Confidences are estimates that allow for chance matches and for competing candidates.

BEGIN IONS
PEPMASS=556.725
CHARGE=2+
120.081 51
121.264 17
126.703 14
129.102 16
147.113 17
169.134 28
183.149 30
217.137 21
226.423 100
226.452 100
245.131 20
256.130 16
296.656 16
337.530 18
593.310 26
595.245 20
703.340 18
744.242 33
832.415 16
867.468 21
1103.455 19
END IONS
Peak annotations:
147.113	y1+ +K
595.245	y5+
744.242	y6+ +C(mmts)
256.130	b3+ +TGP
129.102	y1-H2O+
Match: TGPLC(mmts)PAC(mmts)MK
Assignment confidence: fairly high
Formula: C44H77N11O12S5; Intensity explained: 17%; Bond coverage: 4 of 9; From protein: DNA polymerase alpha catalytic subunit (POLA1, P09884); Taxon: Homo sapiens; Neutral mass: 1111.435 Da; Order not fixed by the main ion series: T1-P3, P6-M9

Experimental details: Taxon: Homo sapiens. Conditions of this sample: strain: HEK293T; material: whole-cell lysate; extract: none (whole-cell digest); pool: Control-PEROXO and HA-PEROXO cells combined, high pH fractionated. Protein cleavage by trypsin. The data come from Q Exactive HF-X.